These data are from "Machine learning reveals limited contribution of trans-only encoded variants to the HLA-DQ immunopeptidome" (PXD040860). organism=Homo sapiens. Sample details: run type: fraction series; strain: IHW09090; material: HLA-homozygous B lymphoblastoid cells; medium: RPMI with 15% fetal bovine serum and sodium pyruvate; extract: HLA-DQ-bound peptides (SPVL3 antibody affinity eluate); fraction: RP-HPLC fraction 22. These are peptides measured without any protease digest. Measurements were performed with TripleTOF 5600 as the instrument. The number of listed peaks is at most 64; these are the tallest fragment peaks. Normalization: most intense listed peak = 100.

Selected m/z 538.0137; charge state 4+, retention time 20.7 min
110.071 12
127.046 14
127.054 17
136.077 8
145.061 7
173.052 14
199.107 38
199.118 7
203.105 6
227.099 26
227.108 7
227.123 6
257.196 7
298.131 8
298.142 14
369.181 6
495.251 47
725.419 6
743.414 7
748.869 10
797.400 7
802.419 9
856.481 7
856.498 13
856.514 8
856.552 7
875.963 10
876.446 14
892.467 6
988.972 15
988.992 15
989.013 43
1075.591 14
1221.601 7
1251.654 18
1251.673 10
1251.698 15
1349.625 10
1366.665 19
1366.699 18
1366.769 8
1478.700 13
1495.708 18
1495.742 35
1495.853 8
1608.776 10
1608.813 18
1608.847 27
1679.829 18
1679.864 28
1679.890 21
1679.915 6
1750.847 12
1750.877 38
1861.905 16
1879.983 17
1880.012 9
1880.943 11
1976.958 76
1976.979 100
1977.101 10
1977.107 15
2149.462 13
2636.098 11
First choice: GDPEAALEDNLARIRENHE
ID confidence: probable
Next best: n/a
Modifications: none; Formula: C88H141N29O34; Theoretical neutral mass: 2148.0196 Da; Precursor mass error: +2.8 ppm; Explained intensity: 30%; Backbone bonds with an ion: 8 of 18; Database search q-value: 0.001; From protein: Mannosyl-oligosaccharide 1,2-alpha-mannosidase IA (MAN1A1, P33908); Residues: 111-129; Observed mass: 2148.026 Da; Order not fixed by the main ion series: G1-D2, P3-A5, N10-R13, I14-E16, N17-E19
What each peak is:
110.071 12 imm. H
127.046 14 none
127.054 17 none
136.077 8 none
145.061 7 a2
173.052 14 none
199.107 38 none
199.118 7 none
203.105 6 none
227.099 26 none
227.108 7 none
227.123 6 none
257.196 7 none
298.131 8 none
298.142 14 int(PEA)
369.181 6 none
495.251 47 none
725.419 6 none
743.414 7 none
748.869 10 none
797.400 7 y6
802.419 9 b15-H2O^2+
856.481 7 none
856.498 13 none
856.514 8 none
856.552 7 none
875.963 10 none
876.446 14 none
892.467 6 none
988.972 15 none
988.992 15 y17^2+
989.013 43 none
1075.591 14 none
1221.601 7 none
1251.654 18 y10
1251.673 10 none
1251.698 15 none
1349.625 10 none
1366.665 19 none
1366.699 18 y11
1366.769 8 none
1478.700 13 y12-NH3
1495.708 18 y12
1495.742 35 none
1495.853 8 none
1608.776 10 none
1608.813 18 y13
1608.847 27 none
1679.829 18 y14
1679.864 28 none
1679.890 21 none
1679.915 6 none
1750.847 12 none
1750.877 38 b16
1861.905 16 y16-H2O
1879.983 17 none
1880.012 9 none
1880.943 11 none
1976.958 76 none
1976.979 100 y17
1977.101 10 none
1977.107 15 none
2149.462 13 none
2636.098 11 none